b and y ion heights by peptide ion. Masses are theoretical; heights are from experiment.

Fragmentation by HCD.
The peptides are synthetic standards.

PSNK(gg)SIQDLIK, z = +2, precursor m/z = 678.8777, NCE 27
147.113 (730)[y1] 185.092 (200)[b2] 260.197 (480)[y2] 299.135 (150)[b3] 373.281 (330)[y3] 488.308 (220)[y4]
492.741 (450)[b8++] 529.814 (100)[y8++] 541.273 (360)[b4] 549.283 (320)[b9++] 586.835 (570)[y9++] 605.825 (90)[b10++]
616.366 (350)[y5] 628.305 (70)[b5] 630.351 (570)[y10++] 729.451 (350)[y6] 741.389 (220)[b6] 816.483 (1000)[y7]
869.448 (210)[b7] 984.474 (490)[b8] 1058.620 (340)[y8] 1097.559 (650)[b9] 1172.663 (380)[y9] 1210.643 (500)[b10]
1259.695 (350)[y10]

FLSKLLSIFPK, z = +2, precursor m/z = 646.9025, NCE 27
147.113 (70)[y1] 244.166 (1000)[y2] 261.160 (220)[b2] 391.234 (250)[y3] 473.310 (80)[y8++] 476.287 (60)[b4]
516.826 (690)[y9++] 573.368 (190)[y10++] 589.371 (190)[b5] 591.350 (240)[y5] 702.455 (210)[b6] 704.434 (400)[y6]
789.487 (170)[b7] 817.518 (410)[y7] 902.571 (200)[b8] 945.613 (180)[y8] 1032.645 (680)[y9] 1049.639 (460)[b9]

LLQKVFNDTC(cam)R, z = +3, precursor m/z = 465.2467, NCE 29
175.119 (130)[y1] 242.168 (30)[b4++] 335.150 (160)[y2] 406.671 (30)[y6++] 436.197 (400)[y3] 479.771 (20)[b8++]
483.329 (300)[b4] 551.224 (420)[y4] 582.397 (730)[b5] 665.267 (1000)[y5] 729.466 (110)[b6] 812.336 (220)[y6]
911.404 (30)[y7]